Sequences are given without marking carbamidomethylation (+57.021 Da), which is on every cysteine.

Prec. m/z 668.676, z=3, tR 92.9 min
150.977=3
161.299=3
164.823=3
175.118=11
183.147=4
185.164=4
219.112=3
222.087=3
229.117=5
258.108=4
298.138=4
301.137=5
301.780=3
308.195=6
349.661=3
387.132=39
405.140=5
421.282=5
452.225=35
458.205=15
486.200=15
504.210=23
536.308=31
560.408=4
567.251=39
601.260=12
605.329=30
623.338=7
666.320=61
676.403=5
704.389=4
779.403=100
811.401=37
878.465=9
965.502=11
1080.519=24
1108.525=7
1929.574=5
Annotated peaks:
  175.118 y1
  452.225 y3
  567.251 y4
  666.320 y5
  779.403 y6
  878.465 y7
  965.502 y8
  1080.519 y9
  258.108 b2
  405.140 b3
  504.210 b4
  601.260 b5
  811.401 b7
  387.132 b3-H2O
  486.200 b4-H2O
  1108.525 b10-H2O
  229.117 int. LD
  308.195 int. PPL
  421.282 int. PPLL
  536.308 int. PPLLD
  623.338 int. PPLLDS
Proposed peptide: EQM[Oxidation]VPPLLDSVLVDYNR
Conf.: 99%
Close rivals: none
Mods: oxidation on M3 | Share of listed intensity explained: 83% | Backbone bonds with an ion: 13 of 16 | Residues the ladder does not order: E1-Q2, P6-L7, Y15-N16

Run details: Species of origin: Sordaria macrospora. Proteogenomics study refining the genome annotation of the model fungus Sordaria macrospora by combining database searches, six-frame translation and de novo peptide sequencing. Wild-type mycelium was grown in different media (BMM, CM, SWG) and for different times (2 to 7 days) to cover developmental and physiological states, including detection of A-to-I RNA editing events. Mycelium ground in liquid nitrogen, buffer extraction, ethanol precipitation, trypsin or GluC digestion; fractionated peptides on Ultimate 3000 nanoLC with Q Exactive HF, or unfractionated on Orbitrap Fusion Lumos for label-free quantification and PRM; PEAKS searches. Cleavage enzyme: trypsin.